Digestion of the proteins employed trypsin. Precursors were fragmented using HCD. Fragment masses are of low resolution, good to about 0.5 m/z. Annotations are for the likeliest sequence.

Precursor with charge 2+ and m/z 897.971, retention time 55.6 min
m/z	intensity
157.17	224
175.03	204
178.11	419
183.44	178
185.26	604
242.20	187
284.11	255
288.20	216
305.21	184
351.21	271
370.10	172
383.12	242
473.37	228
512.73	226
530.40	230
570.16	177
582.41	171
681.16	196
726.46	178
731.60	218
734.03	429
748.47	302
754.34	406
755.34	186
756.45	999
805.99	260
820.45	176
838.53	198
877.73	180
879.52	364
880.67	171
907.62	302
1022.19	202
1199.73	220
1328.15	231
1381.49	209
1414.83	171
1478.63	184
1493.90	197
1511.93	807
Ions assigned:
157.17 → a2 or y1-18
175.03 → y1
185.26 → b2
284.11 → b3
288.20 → y2
530.40 → y4
754.34 → b16^2
756.45 → y15^2
805.99 → y16^2
1199.73 → y11
1414.83 → y14
1493.90 → y15-18
1511.93 → y15
Best candidate: AIVPSGASTGSHEALELR
Reliability: very likely, 90%
Monoisotopic mass: 1793.9272 Da | Explained intensity: 44% | Bond coverage: 7 of 17 | From protein: Enolase (eno, Q9RR60) | Location: 34-51 | Species: Deinococcus radiodurans | Precursor neutral mass: 1793.927 Da